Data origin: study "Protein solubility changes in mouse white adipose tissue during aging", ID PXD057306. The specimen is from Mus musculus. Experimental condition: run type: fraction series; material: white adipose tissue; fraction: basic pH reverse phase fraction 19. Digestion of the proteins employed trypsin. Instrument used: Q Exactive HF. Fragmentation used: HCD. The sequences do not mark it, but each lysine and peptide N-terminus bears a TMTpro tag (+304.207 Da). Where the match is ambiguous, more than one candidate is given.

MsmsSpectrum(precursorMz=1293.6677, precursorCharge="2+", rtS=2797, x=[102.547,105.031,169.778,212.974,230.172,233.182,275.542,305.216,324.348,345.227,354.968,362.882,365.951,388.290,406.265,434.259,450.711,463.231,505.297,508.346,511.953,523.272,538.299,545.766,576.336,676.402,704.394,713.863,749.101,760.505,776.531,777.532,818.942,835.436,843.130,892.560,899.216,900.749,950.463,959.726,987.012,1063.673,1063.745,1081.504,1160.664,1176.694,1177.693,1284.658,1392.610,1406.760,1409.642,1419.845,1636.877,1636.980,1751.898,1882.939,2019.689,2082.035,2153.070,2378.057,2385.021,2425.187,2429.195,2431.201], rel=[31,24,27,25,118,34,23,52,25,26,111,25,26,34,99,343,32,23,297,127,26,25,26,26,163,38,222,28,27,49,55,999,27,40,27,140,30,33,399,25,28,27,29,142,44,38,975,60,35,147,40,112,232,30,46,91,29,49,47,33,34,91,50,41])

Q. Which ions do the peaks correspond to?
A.
  508.346 y2
  777.532 y4
  892.560 y5
  1177.693 y8
  1406.760 y10
  1636.877 y12
  818.942 y12++
  1751.898 y13
  1882.939 y14
  2082.035 y16
  2153.070 y17
  434.259 b1
  505.297 b2
  576.336 b3
  704.394 b4
  835.436 b5
  950.463 b6
  1081.504 b7
  1409.642 b10
  760.505 y4-NH3
  1160.664 y8-NH3
  1392.610 b10-NH3
  406.265 a1
  676.402 a4
  1284.658 prec-H2O++
  305.216 whole tag

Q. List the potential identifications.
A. EAAQMDMVNDGVEDLRGK
Estimated probability: 0.99

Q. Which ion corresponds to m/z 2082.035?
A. It is y16 at m/z 2082.035: the last 16 residues (AQMDMVNDGVEDLRGK), charge 1+.

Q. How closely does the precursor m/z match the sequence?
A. The calculated m/z comes out at 1293.6610, for an error of +5.2 ppm.